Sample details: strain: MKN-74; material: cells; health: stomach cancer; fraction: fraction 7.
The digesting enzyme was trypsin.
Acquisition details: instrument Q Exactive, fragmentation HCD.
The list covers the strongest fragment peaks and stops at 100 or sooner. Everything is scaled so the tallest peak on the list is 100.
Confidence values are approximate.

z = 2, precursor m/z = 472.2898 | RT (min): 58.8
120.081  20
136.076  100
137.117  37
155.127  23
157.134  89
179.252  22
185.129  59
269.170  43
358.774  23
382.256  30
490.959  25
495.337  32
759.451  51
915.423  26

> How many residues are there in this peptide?
8 residues in total.

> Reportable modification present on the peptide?
Yes, a heavy SILAC label on K8.

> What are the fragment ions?
155.127 [y1 +K(+8)], 269.170 [y2 +N], 382.256 [y3 +L], 495.337 [y4 +L], 759.451 [y6 +YT], 185.129 [b2 +LA], 137.117 [y1-H2O], 157.134 [a2], 136.076 [imm(Y)]

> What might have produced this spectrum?
LAYTLLNK(+8)
Conf.: near certain

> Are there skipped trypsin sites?
No missed sites.